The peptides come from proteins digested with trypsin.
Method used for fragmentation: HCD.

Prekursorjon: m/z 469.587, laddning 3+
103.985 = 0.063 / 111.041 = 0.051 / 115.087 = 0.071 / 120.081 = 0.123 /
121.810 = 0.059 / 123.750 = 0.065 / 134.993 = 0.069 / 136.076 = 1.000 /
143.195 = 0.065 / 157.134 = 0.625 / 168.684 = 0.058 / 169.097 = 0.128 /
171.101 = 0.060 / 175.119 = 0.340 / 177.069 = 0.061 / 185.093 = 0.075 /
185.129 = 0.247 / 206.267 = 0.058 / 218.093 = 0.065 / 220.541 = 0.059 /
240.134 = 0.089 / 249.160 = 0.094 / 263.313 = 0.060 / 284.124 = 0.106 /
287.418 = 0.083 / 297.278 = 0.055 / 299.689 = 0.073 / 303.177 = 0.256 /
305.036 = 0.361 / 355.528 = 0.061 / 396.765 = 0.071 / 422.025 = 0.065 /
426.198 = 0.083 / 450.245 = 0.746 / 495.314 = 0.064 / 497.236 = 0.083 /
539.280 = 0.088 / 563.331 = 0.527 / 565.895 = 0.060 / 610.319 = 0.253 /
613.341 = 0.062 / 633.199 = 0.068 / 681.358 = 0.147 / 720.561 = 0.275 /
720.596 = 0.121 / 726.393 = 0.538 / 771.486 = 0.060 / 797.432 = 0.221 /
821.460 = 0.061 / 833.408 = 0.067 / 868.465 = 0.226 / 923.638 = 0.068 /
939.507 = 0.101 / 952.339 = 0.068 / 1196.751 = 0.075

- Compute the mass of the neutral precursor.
  1405.739 Da [(m/z − 1.00728) × 3].

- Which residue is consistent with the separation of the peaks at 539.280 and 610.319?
  The distance between the peaks is 71.039, which fits the residue mass of alanine (A), 71.037.

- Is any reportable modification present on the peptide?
  The answer is no.

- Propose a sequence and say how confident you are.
    ALDPAAAAYLFQR [confident]

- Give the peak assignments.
  - 120.081: Imm-F
- 136.076: Imm-Y
- 157.134: a2
- 169.097: int(PA)
- 175.119: y1
- 185.129: b2
- 240.134: int(PAA)
- 284.124: int(DPA)
- 303.177: y2
- 450.245: y3
- 539.280: b6
- 563.331: y4
- 610.319: b7
- 681.358: b8
- 726.393: y5
- 797.432: y6
- 868.465: y7
- 939.507: y8

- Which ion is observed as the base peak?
  The ion Imm-Y accounts for m/z 136.076: the immonium ion of tyrosine.

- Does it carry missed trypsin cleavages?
  Zero.